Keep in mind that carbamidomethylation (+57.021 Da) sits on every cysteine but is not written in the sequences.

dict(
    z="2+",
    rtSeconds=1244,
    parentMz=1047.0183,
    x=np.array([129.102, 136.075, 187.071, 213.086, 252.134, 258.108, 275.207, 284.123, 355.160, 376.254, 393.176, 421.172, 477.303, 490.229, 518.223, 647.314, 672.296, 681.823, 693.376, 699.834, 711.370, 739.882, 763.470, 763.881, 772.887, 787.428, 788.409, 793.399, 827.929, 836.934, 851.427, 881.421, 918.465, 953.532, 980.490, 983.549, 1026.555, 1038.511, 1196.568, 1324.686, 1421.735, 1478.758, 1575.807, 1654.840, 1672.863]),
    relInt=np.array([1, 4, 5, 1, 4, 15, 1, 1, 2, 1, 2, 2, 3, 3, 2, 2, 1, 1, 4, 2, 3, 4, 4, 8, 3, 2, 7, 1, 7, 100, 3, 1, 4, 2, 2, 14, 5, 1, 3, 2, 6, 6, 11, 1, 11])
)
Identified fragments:
| m/z | ion |
|---|---|
| 129.102 | y(1)-H2O |
| 136.075 | imm(Y) |
| 187.071 | b(2) |
| 252.134 | int. PPG |
| 258.108 | b(3) |
| 275.207 | y(2) |
| 376.254 | y(3) |
| 393.176 | a(4) |
| 421.172 | b(4) |
| 477.303 | y(4) |
| 490.229 | a(5) |
| 518.223 | b(5) |
| 672.296 | b(7) |
| 693.376 | y(6) |
| 711.370 | y(13)^2 |
| 739.882 | y(14)^2 |
| 788.409 | y(15)^2 |
| 827.929 | y(16)-H2O^2 |
| 836.934 | y(16)^2 |
| 918.465 | y(17)^2 |
| 980.490 | y(19)-H2O^2 |
| 1026.555 | y(9) |
| 1038.511 | precursor-NH3^2 |
| 1324.686 | y(12) |
| 1421.735 | y(13) |
| 1478.758 | y(14) |
| 1575.807 | y(15) |
| 1654.840 | y(16)-H2O |
| 1672.863 | y(16) |
Proposed peptide: DAAYPPGPPSNPHVTDTTKK
P(correct): 99%
Elemental formula: C92H141N25O31; Bond coverage: 12 of 19; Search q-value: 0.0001; From protein: Titin (TTN, Q8WZ42); Residues: 21595-21614; Taxon: Homo sapiens; Stretches of unproven order: D1-A2, P9-N11, P12-V14, T15-D16

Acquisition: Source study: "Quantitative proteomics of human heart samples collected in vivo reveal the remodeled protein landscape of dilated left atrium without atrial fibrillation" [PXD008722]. The sample derives from Homo sapiens. Conditions of this sample: material: right atrium biopsy; clinical group: mitral valve regurgitation; fraction: 12. The proteins underwent trypsin digestion. MS2 spectra: HCD, acquired on Q Exactive.